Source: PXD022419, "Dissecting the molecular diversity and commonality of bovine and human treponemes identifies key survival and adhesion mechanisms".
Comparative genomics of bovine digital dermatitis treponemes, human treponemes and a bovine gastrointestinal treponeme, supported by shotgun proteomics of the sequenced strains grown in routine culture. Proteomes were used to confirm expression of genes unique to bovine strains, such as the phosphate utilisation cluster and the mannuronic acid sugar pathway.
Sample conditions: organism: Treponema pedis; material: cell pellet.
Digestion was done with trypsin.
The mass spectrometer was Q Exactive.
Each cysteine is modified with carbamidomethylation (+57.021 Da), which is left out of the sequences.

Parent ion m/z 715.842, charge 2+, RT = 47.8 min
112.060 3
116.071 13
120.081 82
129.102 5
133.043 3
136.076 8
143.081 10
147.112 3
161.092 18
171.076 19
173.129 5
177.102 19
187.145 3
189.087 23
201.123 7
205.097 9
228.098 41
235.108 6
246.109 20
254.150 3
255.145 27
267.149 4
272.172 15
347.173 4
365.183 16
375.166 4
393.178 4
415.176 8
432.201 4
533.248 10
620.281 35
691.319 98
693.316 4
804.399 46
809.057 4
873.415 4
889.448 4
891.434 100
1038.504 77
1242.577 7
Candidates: {"STGFFSIASTCPR": 0.99}
Formula: C62H95N17O20S | Calculated mass: 1429.6660 Da | Bonds covered: 10 of 12 | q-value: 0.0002 | Source protein: Chaperone protein DnaJ (dnaJ, S5ZPD9) | Position in protein: 189-201 | Measured neutral mass: 1429.669 Da
Identified fragments: 120.081 is F immonium | 133.043 is C(cam) immonium | 161.092 is a2 | 171.076 is b2-H2O | 173.129 is int(SI-CO) | 177.102 is int(GF-CO) | 189.087 is b2 | 201.123 is int(SI) | 205.097 is int(GF) | 228.098 is b3-H2O | 235.108 is int(FS) | 246.109 is b3 | 255.145 is y2-NH3 | 272.172 is y2 | 365.183 is a4 | 375.166 is b4-H2O | 393.178 is b4 | 415.176 is y3-NH3 | 432.201 is y3 | 533.248 is y4 | 620.281 is y5 | 691.319 is y6 | 804.399 is y7 | 873.415 is y8-H2O | 891.434 is y8 | 1038.504 is y9 | 1242.577 is y11